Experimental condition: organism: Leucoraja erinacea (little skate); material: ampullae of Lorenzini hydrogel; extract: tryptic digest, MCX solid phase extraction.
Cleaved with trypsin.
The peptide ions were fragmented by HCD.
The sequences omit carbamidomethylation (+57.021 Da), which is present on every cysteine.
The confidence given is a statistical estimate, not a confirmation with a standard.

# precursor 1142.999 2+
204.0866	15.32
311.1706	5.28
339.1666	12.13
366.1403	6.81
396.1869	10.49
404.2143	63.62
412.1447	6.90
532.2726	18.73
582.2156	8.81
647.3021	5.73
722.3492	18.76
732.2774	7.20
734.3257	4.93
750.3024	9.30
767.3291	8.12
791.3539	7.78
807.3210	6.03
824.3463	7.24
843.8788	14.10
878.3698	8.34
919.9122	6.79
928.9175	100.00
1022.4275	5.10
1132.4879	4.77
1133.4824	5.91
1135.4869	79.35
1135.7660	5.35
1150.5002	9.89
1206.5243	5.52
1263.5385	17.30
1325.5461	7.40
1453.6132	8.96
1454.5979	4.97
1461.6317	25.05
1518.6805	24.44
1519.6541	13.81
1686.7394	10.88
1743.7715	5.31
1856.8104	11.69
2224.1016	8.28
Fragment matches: 404.2143 = y(4)+, 532.2726 = y(6)+, 647.3021 = y(7)+, 734.3257 = y(8)+, 791.3539 = y(9)+, 878.3698 = y(10)+, 1022.4275 = y(12)+, 1135.4869 = y(13)+, 1206.5243 = y(14)+, 1461.6317 = y(17)+, 1518.6805 = y(18)+, 1686.7394 = y(20)+, 843.8788 = y(20)++, 1743.7715 = y(21)+, 1856.8104 = y(22)+, 928.9175 = y(22)++, 767.3291 = b(9)+, 824.3463 = b(10)+, 1150.5002 = b(14)+, 1263.5385 = b(15)+, 919.9122 = y(22)-H2O++, 412.1447 = b(5)-NH3+, 582.2156 = b(7)-NH3+, 750.3024 = b(9)-NH3+, 807.3210 = b(10)-NH3+, 1132.4879 = b(14)-H2O+, 1133.4824 = b(14)-NH3+, 339.1666 = internal-P(ox)GPA, 396.1869 = internal-P(ox)GPAG
Candidates, best first:
#1 GEAGNP(ox)GPAGPTGAP(ox)GSSGSDGAP(ox)GSK (prob. 75%)
Neutral mass: 2283.983 Da